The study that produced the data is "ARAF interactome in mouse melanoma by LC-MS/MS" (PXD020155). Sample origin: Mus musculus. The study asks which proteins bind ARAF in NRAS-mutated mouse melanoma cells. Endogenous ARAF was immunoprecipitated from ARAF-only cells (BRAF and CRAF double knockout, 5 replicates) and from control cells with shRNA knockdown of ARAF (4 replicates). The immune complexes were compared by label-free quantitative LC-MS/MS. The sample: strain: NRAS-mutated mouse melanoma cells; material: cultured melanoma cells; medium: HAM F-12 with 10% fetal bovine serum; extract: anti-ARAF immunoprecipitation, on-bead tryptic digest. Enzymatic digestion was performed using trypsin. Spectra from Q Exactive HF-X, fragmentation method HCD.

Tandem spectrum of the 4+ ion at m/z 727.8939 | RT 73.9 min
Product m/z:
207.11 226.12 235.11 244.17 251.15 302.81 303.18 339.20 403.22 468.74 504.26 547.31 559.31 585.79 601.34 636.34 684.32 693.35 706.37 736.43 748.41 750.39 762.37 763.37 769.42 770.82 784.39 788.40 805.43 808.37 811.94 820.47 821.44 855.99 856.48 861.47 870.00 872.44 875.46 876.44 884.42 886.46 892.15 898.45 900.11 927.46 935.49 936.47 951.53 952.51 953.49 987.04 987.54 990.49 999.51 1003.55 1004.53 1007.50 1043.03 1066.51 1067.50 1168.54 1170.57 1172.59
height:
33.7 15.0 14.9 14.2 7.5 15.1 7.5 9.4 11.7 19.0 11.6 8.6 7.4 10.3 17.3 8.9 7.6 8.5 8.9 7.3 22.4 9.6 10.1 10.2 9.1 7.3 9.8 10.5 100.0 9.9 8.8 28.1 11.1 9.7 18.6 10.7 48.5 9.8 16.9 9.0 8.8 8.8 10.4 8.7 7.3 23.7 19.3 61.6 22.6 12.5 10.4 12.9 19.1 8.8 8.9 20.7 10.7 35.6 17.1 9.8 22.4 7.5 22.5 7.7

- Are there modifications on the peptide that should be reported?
  None.

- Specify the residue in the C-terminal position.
  Lysine, K.

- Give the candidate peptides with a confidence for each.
  #1 SFEELRLKPQLLQGVYAMGFNRPSK (near certain)

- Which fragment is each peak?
  207.11 a2 | 226.12 int(PQ) | 235.11 b2 | 339.20 int(PQL) | 403.22 y7 2+ | 468.74 y8 2+ | 504.26 y9 2+ | 547.31 b14 3+ | 585.79 y10 2+ | 601.34 y5 | 748.41 y6 | 762.37 b6 | 784.39 y14 2+ | 788.40 y7-NH3 | 805.43 y7 | 811.94 b14-NH3 2+ | 820.47 b14 2+ | 861.47 b15-NH3 2+ | 870.00 b15 2+ | 875.46 b7 | 892.15 y23 3+ | 936.47 y8 | 951.53 b16 2+ | 953.49 y17 2+ | 987.04 b17 2+ | 987.54 b17 2+ isotope | 990.49 y9-NH3 | 1003.55 b8 | 1007.50 y9 | 1170.57 y10

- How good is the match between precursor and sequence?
  The theoretical value, m/z 727.8930, yields a relative error of +1.2 ppm.